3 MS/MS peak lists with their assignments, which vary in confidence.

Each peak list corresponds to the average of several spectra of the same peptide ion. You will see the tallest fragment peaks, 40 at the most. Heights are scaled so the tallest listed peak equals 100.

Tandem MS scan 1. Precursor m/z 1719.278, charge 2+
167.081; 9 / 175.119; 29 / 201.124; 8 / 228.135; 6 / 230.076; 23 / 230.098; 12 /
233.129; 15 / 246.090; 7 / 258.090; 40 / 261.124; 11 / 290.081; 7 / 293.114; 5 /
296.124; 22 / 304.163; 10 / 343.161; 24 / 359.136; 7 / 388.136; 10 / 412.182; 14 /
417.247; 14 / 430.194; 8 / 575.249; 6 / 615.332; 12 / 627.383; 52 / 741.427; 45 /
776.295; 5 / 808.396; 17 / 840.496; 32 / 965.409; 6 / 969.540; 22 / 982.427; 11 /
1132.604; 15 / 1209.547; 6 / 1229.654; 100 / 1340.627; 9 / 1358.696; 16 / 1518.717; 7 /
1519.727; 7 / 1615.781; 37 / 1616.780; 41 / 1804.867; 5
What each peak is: y1 +R at 175.12; y2 +E at 304.16; y3 +L at 417.25; y5 +PI at 627.38; y6 +N at 741.43; y7 +V at 840.50; y8 +E at 969.54; y9 +Y at 1132.60; y10 +P at 1229.65; y11 +E at 1358.70; y12 +C[+57.0215] at 1518.72; y13 +P at 1615.78; b2 +ND at 230.08; b3 +L at 343.16; b4 +S at 430.19; b9 at 982.43; b11 +LN at 1209.55; b4-18 at 412.18; b5-18 at 575.25; b9-17 at 965.41; int. LS at 201.12; int. LN at 228.14; int. PC[+57.0215]-28 at 230.10; int. PY-28 at 233.13; int. NM at 246.09; int. PC[+57.0215] at 258.09; int. PY at 261.12; int. C[+57.0215]E at 290.08; int. YE at 293.11; int. TPC[+57.0215] at 359.14; int. PC[+57.0215]EPYE at 776.30; y12 iso1 at 1519.73; y13 iso1 at 1616.78
Proposed sequence: NDLSYAGNFLNMM[+15.9949]FSTPC[+57.0215]EPYEVNPILER
Estimated confidence: favoured
Close rivals: NDLSYAGNFLNM[+15.9949]MFSTPC[+57.0215]EPYEVNPILER - outside chance

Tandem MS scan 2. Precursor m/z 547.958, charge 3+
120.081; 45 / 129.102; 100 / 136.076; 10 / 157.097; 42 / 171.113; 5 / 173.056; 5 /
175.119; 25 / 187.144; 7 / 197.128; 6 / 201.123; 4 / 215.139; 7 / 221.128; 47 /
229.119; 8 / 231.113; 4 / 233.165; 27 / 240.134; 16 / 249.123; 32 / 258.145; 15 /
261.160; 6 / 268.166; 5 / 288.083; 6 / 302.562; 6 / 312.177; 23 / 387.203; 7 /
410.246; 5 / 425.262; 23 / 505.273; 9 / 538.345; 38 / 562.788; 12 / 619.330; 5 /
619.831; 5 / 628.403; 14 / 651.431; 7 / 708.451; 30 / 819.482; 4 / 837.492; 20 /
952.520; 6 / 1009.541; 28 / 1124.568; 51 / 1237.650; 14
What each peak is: y1 +R at 175.12; y2 +H at 312.18; y3 +L at 425.26; y4 +L at 538.35; y5 +I at 651.43; y6 +G at 708.45; y7 +E at 837.49; y8 +D at 952.52; y9 +G at 1009.54; y9^2 at 505.27; y10 +D at 1124.57; y10^2 at 562.79; y11 +I at 1237.65; y11^2 at 619.33; b1 +[+43.0058]-I at 157.10; b2 +T at 258.15; y4-17^2 at 261.16; y7-18 at 819.48; y7-18^2 at 410.25; b2-18 at 240.13; b3-18 at 387.20; a1 at 129.10; int. GI at 171.11; int. DG at 173.06; int. ID-28 at 201.12; int. TF-28 at 221.13; int. ID at 229.12; int. TF-18 at 231.11; int. TF at 249.12; int. DGD at 288.08; Imm-F at 120.08; y11^2 iso1 at 619.83
Proposed sequence: [+43.0058]-ITFIDGDEGILLHR
Estimated confidence: secure

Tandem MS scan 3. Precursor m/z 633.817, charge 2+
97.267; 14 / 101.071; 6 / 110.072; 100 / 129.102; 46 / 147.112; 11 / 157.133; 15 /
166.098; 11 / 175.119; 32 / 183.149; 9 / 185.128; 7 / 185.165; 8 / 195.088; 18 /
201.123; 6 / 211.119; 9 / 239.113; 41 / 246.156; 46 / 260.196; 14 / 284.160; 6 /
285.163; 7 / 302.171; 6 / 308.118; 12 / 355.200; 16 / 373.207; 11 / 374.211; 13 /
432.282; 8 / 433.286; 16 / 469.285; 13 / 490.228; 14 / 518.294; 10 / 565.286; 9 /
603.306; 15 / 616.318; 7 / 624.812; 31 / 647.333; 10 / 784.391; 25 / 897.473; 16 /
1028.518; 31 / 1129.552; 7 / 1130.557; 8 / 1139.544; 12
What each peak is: y1 +R at 175.12; y4 +Q[+0.9840]IT at 518.29; y5 +E at 647.33; y6 +H at 784.39; y7 +I at 897.47; y8 +M at 1028.52; y9 +T at 1129.55; y9^2 at 565.29; b2 +HT at 239.11; a2 at 211.12; precursor-18^2 at 624.81; Imm-H at 110.07; y9 iso1 at 1130.56
Proposed sequence: HTMIHEQ[+0.9840]ITR
Estimated confidence: secure

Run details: The sample material stems from Escherichia coli. MS/MS fragmentation: HCD.